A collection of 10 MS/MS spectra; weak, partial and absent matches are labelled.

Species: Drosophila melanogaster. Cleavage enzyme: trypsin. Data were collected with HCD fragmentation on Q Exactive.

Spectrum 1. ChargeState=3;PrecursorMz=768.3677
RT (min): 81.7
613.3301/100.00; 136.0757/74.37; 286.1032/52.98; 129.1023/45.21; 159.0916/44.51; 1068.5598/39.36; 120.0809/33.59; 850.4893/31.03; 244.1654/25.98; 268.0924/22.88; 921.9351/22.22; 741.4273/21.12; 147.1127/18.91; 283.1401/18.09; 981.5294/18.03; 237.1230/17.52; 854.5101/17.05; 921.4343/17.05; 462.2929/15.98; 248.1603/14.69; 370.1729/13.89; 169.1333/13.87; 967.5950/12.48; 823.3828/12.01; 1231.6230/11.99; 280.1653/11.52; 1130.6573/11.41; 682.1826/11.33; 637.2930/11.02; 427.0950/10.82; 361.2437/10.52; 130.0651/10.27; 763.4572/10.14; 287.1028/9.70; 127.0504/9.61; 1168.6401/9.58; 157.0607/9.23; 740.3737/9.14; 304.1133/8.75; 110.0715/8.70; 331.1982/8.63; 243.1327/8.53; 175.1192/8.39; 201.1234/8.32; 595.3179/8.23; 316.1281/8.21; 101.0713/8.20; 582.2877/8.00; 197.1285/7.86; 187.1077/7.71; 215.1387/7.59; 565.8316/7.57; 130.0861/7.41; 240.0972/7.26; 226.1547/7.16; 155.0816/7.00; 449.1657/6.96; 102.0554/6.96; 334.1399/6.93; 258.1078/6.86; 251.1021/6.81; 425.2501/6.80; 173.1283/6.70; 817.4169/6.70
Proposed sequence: none found

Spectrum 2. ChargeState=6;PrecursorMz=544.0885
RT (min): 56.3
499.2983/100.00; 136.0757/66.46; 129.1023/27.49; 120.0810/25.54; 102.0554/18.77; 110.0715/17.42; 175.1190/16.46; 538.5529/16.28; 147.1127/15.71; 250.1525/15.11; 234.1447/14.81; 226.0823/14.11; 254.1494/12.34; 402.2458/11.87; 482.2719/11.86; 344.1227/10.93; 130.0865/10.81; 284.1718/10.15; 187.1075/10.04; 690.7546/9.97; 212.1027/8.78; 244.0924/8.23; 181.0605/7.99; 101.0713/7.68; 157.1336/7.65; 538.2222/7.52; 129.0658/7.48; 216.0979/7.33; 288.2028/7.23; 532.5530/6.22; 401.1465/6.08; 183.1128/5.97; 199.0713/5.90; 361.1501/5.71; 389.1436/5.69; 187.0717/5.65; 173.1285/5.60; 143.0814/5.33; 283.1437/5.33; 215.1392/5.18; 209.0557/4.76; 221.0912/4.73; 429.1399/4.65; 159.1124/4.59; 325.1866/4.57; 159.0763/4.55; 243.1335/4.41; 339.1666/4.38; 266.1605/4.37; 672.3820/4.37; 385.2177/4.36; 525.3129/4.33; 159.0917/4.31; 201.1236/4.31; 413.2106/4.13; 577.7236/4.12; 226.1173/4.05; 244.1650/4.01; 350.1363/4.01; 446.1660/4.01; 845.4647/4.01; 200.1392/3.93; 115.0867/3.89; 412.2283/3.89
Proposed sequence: unassigned

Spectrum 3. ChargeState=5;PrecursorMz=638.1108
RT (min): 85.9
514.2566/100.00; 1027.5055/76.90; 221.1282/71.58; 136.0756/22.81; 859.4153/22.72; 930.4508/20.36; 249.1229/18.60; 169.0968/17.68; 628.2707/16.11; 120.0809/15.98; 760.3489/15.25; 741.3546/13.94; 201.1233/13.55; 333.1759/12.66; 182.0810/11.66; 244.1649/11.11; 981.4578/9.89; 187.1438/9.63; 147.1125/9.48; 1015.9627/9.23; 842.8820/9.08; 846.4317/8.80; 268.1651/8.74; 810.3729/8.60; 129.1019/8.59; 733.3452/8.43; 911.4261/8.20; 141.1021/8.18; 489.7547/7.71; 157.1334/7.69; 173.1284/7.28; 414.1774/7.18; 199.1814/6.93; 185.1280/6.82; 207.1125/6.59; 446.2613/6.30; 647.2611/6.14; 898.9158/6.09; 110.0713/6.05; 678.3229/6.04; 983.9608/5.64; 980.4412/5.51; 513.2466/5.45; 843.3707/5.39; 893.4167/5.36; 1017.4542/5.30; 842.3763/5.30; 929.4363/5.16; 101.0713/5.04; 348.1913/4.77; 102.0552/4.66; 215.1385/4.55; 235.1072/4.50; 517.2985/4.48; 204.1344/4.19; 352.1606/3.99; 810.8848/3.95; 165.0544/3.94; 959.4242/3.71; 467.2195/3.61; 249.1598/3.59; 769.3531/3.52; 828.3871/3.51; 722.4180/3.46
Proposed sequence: not identified

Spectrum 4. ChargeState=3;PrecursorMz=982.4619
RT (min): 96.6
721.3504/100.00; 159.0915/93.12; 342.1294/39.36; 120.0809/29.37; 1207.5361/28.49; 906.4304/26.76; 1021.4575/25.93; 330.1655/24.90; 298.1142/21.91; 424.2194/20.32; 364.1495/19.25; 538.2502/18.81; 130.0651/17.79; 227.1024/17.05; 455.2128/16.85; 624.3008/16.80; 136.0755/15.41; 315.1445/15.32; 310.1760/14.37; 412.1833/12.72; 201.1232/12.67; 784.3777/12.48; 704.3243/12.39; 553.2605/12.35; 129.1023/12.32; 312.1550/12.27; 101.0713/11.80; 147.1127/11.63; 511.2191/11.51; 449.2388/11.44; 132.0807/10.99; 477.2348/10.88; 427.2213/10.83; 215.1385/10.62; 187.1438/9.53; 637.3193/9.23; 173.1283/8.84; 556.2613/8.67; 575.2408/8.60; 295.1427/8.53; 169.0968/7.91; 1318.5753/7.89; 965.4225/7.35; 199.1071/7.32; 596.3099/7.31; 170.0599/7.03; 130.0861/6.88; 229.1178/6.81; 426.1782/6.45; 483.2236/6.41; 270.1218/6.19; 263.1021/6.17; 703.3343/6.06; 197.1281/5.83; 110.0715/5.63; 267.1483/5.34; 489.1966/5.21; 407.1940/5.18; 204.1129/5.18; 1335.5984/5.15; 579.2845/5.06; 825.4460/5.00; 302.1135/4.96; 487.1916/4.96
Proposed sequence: no reliable match

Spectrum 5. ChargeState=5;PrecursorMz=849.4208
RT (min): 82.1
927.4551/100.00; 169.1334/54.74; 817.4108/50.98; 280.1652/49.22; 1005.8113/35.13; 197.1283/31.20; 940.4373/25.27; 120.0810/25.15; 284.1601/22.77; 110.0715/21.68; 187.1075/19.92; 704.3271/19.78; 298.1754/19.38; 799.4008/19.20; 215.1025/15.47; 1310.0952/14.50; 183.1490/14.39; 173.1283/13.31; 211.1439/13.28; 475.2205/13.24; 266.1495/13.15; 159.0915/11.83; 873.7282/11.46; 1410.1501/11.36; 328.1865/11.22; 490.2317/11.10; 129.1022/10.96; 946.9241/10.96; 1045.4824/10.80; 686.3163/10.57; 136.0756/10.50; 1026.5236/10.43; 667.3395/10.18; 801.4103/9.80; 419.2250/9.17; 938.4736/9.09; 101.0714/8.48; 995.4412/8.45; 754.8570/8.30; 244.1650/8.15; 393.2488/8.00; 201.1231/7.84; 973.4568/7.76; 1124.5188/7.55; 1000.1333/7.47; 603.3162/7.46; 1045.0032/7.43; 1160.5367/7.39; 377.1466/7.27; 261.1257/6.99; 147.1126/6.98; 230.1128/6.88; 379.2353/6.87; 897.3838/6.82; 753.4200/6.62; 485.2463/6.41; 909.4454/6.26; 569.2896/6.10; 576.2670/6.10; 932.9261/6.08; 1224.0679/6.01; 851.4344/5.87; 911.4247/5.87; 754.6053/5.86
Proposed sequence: no confident match

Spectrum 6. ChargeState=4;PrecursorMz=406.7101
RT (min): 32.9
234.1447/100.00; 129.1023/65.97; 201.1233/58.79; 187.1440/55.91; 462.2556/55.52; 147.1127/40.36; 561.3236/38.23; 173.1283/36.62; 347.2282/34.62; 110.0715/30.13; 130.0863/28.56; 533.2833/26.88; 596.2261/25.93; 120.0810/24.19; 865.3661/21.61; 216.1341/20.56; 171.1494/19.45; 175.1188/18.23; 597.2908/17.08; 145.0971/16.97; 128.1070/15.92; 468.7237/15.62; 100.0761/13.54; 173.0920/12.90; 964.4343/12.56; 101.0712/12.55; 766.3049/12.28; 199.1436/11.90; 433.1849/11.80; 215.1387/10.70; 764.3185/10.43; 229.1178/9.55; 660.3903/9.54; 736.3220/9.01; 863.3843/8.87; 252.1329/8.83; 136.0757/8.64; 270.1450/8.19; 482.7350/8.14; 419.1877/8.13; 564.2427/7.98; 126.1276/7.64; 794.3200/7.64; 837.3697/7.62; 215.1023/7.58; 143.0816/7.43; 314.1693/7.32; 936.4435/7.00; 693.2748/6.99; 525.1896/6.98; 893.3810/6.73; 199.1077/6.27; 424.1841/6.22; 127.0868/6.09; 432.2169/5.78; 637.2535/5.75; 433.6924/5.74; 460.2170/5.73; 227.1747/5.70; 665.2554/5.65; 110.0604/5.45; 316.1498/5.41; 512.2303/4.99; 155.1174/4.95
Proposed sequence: no confident match

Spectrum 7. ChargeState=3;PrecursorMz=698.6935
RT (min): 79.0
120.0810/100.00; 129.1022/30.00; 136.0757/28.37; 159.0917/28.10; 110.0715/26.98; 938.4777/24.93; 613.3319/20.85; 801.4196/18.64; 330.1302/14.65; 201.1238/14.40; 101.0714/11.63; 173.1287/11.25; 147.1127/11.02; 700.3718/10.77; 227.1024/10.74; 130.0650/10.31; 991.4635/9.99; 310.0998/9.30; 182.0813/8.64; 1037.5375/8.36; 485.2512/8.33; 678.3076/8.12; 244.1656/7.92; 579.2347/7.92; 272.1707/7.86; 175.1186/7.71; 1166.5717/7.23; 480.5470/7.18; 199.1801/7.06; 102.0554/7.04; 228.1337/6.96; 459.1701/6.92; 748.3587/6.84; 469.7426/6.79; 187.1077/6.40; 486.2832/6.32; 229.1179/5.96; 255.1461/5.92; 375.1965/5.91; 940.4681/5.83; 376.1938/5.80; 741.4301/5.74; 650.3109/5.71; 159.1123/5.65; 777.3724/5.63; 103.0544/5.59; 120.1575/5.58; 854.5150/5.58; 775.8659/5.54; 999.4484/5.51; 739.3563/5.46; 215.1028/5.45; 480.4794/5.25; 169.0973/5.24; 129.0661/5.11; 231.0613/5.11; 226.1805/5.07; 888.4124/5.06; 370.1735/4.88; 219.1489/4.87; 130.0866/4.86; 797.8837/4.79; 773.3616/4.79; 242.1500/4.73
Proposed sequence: unassigned

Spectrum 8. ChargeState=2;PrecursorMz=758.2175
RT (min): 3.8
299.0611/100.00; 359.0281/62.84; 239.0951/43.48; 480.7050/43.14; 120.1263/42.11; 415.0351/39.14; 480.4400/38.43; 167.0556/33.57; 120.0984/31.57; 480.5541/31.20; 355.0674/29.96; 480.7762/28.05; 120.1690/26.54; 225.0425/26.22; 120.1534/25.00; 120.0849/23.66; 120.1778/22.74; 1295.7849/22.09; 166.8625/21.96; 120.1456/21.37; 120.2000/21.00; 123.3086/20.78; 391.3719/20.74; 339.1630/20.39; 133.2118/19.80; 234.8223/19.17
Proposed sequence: no confident match

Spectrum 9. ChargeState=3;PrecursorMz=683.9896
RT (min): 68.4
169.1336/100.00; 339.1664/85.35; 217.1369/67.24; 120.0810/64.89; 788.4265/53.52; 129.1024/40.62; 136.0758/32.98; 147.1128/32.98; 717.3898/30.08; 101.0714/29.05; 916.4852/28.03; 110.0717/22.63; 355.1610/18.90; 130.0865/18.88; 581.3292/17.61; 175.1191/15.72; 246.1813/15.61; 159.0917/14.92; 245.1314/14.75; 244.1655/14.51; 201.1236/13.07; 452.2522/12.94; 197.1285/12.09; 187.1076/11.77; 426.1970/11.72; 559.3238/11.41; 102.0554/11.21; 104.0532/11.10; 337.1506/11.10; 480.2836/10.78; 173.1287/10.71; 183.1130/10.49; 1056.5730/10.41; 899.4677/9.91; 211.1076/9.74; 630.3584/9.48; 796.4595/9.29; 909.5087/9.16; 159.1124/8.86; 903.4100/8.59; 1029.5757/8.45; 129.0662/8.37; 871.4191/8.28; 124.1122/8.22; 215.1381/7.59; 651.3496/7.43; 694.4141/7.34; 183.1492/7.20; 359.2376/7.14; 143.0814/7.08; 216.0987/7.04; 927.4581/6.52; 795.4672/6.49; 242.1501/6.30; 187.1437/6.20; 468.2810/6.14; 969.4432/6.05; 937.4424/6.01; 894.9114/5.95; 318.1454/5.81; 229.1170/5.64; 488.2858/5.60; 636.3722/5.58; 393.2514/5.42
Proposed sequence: LMEDDM(ox)DKFNTITSFVK 99%
Fragment assignments: [(147.1128, "y1"), (246.1813, "y2"), (393.2514, "y3"), (197.1285, "y3 2+"), (480.2836, "y4"), (581.3292, "y5"), (694.4141, "y6"), (795.4672, "y7"), (909.5087, "y8"), (1056.5730, "y9"), (903.4100, "y15 2+"), (245.1314, "b2"), (129.1024, "y1-H2O"), (130.0865, "y1-NH3"), (871.4191, "y15-CH4SO 2+"), (894.9114, "y15-NH3 2+"), (217.1369, "a2"), (102.0554, "Imm-E"), (104.0532, "Imm-M"), (120.0810, "Imm-F")]

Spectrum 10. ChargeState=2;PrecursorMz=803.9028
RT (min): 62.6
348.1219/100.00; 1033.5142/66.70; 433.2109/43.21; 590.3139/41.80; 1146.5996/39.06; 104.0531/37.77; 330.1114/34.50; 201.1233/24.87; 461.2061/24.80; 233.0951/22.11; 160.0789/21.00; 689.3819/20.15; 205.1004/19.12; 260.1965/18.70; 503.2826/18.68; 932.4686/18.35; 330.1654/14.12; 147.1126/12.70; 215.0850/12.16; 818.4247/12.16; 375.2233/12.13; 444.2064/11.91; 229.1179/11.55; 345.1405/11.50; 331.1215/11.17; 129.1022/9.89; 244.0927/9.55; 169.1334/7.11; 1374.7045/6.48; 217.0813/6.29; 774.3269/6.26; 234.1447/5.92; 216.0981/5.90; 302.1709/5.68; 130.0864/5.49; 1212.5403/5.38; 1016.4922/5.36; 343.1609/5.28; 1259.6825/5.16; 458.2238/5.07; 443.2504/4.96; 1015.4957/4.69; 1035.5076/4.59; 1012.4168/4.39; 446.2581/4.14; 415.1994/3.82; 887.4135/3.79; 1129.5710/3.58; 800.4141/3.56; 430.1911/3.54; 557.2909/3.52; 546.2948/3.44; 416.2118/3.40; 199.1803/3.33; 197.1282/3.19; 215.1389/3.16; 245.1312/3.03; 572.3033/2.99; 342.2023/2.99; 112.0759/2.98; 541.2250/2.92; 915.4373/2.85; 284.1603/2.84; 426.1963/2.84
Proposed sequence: MTDIITNEVSGADLK 99%
Fragment assignments: [(147.1126, "y1"), (260.1965, "y2"), (375.2233, "y3"), (446.2581, "y4"), (503.2826, "y5"), (590.3139, "y6"), (689.3819, "y7"), (818.4247, "y8"), (932.4686, "y9"), (1033.5142, "y10"), (1146.5996, "y11"), (1259.6825, "y12"), (1374.7045, "y13"), (233.0951, "b2"), (348.1219, "b3"), (461.2061, "b4"), (129.1022, "y1-H2O"), (130.0864, "y1-NH3"), (572.3033, "y6-H2O"), (800.4141, "y8-H2O"), (915.4373, "y9-NH3"), (458.2238, "y9-NH3 2+"), (1015.4957, "y10-H2O"), (1016.4922, "y10-NH3"), (1129.5710, "y11-NH3"), (215.0850, "b2-H2O"), (330.1114, "b3-H2O"), (205.1004, "a2"), (433.2109, "a4"), (197.1282, "internal IT-H2O"), (201.1233, "internal DI-CO"), (215.1389, "internal IT"), (216.0981, "internal TN"), (217.0813, "internal TD"), (229.1179, "internal DI"), (244.0927, "internal NE"), (330.1654, "internal TDI"), (331.1215, "internal SGAD"), (342.2023, "internal DII"), (343.1609, "internal NEV"), (345.1405, "internal TNE"), (430.1911, "internal NEVS"), (443.2504, "internal TDII"), (444.2064, "internal TNEV"), (104.0531, "Imm-M")]